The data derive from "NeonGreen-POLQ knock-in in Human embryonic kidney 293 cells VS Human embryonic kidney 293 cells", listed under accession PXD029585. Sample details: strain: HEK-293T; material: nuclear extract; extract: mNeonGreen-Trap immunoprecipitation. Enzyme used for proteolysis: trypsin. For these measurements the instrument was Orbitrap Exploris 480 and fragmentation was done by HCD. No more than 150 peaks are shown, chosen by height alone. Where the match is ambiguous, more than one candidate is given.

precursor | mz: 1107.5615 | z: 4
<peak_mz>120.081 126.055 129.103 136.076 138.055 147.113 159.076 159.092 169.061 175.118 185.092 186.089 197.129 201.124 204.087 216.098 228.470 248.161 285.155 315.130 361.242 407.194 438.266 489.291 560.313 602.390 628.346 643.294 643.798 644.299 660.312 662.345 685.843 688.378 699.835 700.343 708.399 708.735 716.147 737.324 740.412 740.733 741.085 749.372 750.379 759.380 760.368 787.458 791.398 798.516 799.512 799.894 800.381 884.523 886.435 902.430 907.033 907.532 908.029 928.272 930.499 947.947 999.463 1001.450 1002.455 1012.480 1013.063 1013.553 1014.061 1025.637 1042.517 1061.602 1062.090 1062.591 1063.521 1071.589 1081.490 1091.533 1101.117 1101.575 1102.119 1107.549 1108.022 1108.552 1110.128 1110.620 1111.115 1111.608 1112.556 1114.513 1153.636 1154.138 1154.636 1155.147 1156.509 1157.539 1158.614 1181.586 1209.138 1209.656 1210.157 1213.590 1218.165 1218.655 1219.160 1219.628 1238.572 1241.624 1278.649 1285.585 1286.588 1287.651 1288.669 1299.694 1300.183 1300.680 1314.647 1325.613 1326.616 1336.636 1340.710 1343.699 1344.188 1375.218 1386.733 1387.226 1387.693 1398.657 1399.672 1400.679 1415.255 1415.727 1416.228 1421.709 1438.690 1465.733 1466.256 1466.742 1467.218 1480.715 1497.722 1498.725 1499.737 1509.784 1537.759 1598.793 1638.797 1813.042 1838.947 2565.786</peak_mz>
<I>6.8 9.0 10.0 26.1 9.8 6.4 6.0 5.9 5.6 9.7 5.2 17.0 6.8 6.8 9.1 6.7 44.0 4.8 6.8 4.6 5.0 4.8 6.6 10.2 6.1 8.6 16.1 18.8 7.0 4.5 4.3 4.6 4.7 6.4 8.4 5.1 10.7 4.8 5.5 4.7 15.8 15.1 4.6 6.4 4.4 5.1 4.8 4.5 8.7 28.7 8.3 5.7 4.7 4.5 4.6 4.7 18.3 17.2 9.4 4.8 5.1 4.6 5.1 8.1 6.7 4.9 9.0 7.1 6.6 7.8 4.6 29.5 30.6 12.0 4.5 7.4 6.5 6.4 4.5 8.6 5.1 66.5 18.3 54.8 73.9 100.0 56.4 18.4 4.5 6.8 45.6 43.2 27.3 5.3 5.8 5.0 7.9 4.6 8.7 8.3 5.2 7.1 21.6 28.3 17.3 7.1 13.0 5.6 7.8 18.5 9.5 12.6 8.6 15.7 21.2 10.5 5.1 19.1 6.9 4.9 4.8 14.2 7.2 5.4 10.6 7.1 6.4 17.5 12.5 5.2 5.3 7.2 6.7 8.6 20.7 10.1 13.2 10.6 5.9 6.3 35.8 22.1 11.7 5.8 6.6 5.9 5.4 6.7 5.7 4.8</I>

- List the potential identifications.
  1. GQVTLYEHNNELVTGSSYESPPPDFRGQWINLPVLQLTK (prob. 99%)

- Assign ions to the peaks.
  imm. F	120.081
y1-H2O	129.103
imm. Y	136.076
y1	147.113
internal TG	159.076
imm. W	159.092
b2-NH3	169.061
internal SP	185.092
b2	186.089
internal PV	197.129
internal VT	201.124
y2	248.161
b3	285.155
y3	361.242
internal PPPD	407.194
y5	602.390
b11^2	643.294
b11^2 iso1	643.798
b11^2 iso2	644.299
b6	662.345
b12^2	699.835
y19^3	740.412
b13^2	749.372
b7	791.398
y7	798.516
y7 iso1	799.512
b14^2	799.894
y15^2	907.033
y15^2 iso1	907.532
y15^2 iso2	908.029
y17^2	1013.063
y9	1025.637
b9	1042.517
y18^2	1061.602
y19-H2O^2	1101.117
y19^2	1110.128
y20^2	1153.636
y20^2 iso1	1154.138
y20^2 iso2	1154.636
y20^2 iso3	1155.147
y21-H2O^2	1209.138
y21-NH3^2	1209.656
y21-NH3^2 iso1	1210.157
y21^2	1218.165
b11	1285.585
b11 iso1	1286.588
y22^2	1299.694
y24^2	1386.733
y24^2 iso1	1387.226
b12	1398.657
b12 iso1	1399.672
b12 iso2	1400.679
y25^2	1415.255
y26^2	1465.733
b13-NH3	1480.715
b13	1497.722
b13 iso1	1498.725
b13 iso2	1499.737
b14	1598.793
b15-NH3	1638.797
y15	1813.042

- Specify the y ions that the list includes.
  y1, y2, y3, y5, y7, y9, y15, y17, y18, y19, y20, y21, y22, y24, y25 and y26.

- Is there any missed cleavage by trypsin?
  1 missed, following R26.